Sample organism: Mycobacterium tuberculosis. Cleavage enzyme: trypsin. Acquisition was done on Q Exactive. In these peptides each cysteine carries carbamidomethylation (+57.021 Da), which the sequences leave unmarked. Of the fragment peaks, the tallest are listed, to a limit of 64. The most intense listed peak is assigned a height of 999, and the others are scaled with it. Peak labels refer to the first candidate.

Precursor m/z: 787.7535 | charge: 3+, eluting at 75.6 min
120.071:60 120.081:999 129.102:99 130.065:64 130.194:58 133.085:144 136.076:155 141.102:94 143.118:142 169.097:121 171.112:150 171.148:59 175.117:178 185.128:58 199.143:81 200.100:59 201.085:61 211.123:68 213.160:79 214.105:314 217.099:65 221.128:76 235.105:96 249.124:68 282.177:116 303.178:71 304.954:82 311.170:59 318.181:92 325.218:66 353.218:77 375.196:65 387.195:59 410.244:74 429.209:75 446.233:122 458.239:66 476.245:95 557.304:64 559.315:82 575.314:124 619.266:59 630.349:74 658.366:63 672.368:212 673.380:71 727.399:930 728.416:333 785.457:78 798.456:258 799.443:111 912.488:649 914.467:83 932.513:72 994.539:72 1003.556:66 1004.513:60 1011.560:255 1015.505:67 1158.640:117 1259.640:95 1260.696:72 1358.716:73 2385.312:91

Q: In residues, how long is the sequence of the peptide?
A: Peptide length = 23 residues.

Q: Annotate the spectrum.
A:
120.081,imm(F)
141.102,AP-CO internal
143.118,a2
169.097,AP internal
171.112,b2
175.117,y1
185.128,AL internal
201.085,AE internal
213.160,VI internal
221.128,TF-CO internal
235.105,FS internal
249.124,TF internal
282.177,PAL internal
318.181,b3
353.218,APAL internal
375.196,y3
387.195,b4-H2O
429.209,y4-NH3
446.233,y4
458.239,b5-H2O
476.245,b5
557.304,b6-H2O
559.315,y5
575.314,b6
630.349,y6
727.399,y7
798.456,y8
799.443,b8-H2O
912.488,y9
914.467,b9-H2O
994.539,y10-NH3
1011.560,y10
1158.640,y11
1259.640,y12
1358.716,y13

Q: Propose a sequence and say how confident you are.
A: GLFSAVIEDAVTFVNAPALAAER
Confidence: 99%

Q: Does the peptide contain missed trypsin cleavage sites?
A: It has none.

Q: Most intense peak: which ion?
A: The ion at m/z 120.081 is imm(F), corresponding to the immonium ion of phenylalanine.

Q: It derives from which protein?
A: D-3-phosphoglycerate dehydrogenase (serA, P9WNX3), residues 371 to 393.

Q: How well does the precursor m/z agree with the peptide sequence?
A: The computed m/z is 787.7531; the error is therefore +0.4 ppm.